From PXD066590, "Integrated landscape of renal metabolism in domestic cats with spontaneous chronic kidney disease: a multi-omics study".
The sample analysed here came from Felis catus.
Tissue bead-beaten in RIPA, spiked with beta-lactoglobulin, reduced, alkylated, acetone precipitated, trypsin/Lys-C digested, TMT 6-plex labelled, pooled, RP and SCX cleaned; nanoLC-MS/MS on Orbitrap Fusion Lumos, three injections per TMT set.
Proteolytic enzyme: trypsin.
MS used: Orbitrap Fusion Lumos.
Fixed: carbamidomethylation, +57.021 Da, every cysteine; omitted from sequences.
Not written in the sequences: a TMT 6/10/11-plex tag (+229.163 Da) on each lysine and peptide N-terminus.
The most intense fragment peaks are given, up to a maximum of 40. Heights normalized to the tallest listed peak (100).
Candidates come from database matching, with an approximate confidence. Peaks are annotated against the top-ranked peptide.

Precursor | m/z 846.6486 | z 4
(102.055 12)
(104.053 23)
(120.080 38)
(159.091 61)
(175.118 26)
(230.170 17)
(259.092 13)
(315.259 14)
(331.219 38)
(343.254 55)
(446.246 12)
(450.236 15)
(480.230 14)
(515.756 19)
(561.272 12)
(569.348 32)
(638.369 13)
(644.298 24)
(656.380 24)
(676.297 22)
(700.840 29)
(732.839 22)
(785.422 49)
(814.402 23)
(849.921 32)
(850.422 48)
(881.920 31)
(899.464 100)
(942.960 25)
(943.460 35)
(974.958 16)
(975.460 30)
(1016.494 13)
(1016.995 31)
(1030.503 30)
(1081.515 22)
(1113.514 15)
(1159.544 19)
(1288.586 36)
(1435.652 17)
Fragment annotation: 175.118 y1+, 331.219 y2+, 446.246 y3+, 561.272 y4+, 676.297 y5+, 732.839 y13++, 881.920 y16++, 974.958 y17++, 343.254 b1+, 569.348 b3+, 656.380 b4+, 785.422 b5+, 899.464 b6+, 1030.503 b7+, 1159.544 b8+, 1288.586 b9+, 1435.652 b10+, 700.840 y13-CH4SO++, 849.921 y16-CH4SO++, 942.960 y17-CH4SO++, 638.369 b4-H2O+, 315.259 a1+, 259.092 internal EE, 102.055 imm. E, 104.053 imm. M, 120.080 imm. F, 159.091 imm. W, 230.170 tag ion, 850.422 y16-CH4SO++ isotope, 943.460 y17-CH4SO++ isotope, 975.460 y17++ isotope
Ranking:
#1 LPESENMEEFWANLIGGVDM[Oxidation]VTDDDRR, 99%
Mods: oxidation on M20 | Mass error: +0.1 ppm | Share of listed intensity explained: 84% | Backbone bonds with an ion: 16 of 26 | Observed mass: 3382.565 Da | Order not fixed by the main ion series: P2-E3, A12-L14, I15-T22